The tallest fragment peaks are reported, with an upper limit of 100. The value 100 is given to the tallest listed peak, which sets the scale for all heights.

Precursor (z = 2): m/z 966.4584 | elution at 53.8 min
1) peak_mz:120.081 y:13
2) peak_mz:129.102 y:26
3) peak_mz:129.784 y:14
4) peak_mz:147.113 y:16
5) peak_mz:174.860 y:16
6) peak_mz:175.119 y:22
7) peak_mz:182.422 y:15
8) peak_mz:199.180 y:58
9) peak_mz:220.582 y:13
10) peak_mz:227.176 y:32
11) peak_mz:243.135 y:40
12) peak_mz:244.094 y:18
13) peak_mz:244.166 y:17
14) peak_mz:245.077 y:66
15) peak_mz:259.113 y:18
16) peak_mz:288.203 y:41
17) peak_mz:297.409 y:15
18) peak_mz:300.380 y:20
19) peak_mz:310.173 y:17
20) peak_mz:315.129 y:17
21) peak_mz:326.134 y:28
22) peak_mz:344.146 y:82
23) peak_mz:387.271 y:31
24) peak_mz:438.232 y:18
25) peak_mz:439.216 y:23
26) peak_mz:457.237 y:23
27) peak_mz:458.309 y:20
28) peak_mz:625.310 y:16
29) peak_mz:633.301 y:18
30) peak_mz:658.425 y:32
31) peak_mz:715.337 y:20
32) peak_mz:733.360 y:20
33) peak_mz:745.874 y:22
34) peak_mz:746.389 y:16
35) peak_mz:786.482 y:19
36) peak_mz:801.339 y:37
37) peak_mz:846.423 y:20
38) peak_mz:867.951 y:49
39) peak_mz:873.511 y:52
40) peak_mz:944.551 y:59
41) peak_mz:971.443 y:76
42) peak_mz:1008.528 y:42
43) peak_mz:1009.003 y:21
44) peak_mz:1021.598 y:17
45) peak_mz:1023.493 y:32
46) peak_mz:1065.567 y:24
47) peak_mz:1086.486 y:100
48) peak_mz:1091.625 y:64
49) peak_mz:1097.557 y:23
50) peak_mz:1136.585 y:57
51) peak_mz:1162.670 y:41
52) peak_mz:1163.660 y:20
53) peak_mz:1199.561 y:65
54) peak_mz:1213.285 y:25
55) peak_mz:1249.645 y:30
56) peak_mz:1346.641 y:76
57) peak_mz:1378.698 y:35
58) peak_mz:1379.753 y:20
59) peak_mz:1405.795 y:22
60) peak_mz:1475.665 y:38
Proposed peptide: EDVLEFIDGINDDFYK
Conf.: 0.90
Modified residues: none; Intensity explained: 38%; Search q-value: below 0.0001; Source protein: Probable GTP-binding protein EngB (engB, F0RDS3); Protein positions: 186-201
Explained peaks:
147.11,y1 +K
310.17,y2 +Y
801.34,y6
971.44,y8 +GI
1086.49,y9 +D
1199.56,y10 +I
1346.64,y11 +F
245.08,b2 +ED
344.15,b3 +V
457.24,b4 +L
846.42,b7 +EFI
1475.67,b13
129.10,y1-18
326.13,b3-18
439.22,b4-18
715.34,b6-18
120.08,immonium F

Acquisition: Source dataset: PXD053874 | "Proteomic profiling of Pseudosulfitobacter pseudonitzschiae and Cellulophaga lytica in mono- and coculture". Organisms in this study: Cellulophaga lytica and Pseudosulfitobacter pseudonitzschiae. Experimental condition: material: cells from agar colonies; medium: RMAR agar (1.2% agar). Proteins were cut into peptides with trypsin. Which instrument and fragmentation? Orbitrap Exploris 480 and HCD.